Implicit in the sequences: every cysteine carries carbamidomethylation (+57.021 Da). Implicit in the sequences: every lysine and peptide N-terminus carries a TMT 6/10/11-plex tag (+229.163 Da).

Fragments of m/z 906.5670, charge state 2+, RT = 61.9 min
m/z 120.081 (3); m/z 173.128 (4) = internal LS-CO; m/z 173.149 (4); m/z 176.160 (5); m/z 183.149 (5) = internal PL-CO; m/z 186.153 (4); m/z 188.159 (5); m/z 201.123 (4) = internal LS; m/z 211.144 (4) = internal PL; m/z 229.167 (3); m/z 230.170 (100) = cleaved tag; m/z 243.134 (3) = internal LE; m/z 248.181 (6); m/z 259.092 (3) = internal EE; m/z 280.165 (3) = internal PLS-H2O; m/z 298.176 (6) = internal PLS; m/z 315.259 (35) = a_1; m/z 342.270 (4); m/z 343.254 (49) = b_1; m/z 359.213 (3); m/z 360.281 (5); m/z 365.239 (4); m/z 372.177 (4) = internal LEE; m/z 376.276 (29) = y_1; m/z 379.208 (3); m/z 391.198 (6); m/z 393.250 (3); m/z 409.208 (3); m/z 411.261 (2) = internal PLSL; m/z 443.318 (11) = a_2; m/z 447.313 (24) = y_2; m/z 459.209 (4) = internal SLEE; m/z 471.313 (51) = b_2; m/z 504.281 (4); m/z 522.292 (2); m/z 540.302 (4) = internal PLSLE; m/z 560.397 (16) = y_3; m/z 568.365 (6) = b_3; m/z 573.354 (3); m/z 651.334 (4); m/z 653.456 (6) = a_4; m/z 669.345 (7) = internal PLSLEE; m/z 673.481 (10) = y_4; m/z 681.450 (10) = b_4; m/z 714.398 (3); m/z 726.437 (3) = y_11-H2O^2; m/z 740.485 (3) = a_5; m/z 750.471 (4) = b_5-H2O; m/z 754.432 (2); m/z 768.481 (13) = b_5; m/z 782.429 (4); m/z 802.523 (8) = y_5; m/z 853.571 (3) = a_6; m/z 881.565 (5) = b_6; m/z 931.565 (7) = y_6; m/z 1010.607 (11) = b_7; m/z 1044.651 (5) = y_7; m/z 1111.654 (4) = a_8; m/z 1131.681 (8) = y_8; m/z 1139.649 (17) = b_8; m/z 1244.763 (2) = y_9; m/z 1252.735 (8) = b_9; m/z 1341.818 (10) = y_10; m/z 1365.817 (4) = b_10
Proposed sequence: IQPLSLEELLAK, probability 0.99
PTMs: only the fixed ones | Precursor error: +1.1 ppm | Taxon: Rattus norvegicus | Precursor neutral mass: 1811.119 Da | Residues the ladder does not order: none

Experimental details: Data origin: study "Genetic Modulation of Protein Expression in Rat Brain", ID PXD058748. The biological source of the sample is Rattus norvegicus. The sample: material: whole brain. Proteolysis was carried out with trypsin. Note that the data were acquired on Orbitrap Fusion with HCD fragmentation.